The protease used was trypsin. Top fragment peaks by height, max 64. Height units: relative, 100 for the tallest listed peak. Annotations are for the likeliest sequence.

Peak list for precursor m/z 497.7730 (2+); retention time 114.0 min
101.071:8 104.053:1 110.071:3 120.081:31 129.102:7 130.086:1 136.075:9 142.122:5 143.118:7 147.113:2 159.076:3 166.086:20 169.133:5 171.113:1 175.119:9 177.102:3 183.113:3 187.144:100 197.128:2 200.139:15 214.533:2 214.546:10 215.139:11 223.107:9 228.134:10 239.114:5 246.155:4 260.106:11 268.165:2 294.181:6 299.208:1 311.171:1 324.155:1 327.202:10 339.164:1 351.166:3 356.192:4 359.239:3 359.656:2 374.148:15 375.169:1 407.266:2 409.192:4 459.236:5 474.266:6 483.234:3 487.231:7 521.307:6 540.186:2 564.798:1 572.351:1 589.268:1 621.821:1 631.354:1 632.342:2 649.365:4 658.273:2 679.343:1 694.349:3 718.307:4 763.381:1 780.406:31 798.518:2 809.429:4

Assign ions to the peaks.
101.07 = immonium Q; 104.05 = immonium M; 120.08 = immonium F; 129.10 = y_1-18; 130.09 = y_1-17; 147.11 = y_1; 187.14 = a_2; 197.13 = b_2-18; 200.14 = NI-28 internal; 215.14 = b_2; 228.13 = NI internal; 260.11 = MQ internal; 294.18 = y_2; 356.19 = QNI internal; 374.15 = MQN internal; 407.27 = y_3; 487.23 = IMQN internal; 521.31 = y_4; 632.34 = y_5-17; 649.37 = y_5; 763.38 = y_6-17; 780.41 = y_6

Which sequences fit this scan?
TIMQNIFK
Match confidence: almost certain
Competing matches: none close

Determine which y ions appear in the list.
y1, y2, y3, y4, y5 and y6.

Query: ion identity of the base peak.
That's a_2 at m/z 187.144, in other words the first 2 residues (TI), charge 1+, minus CO.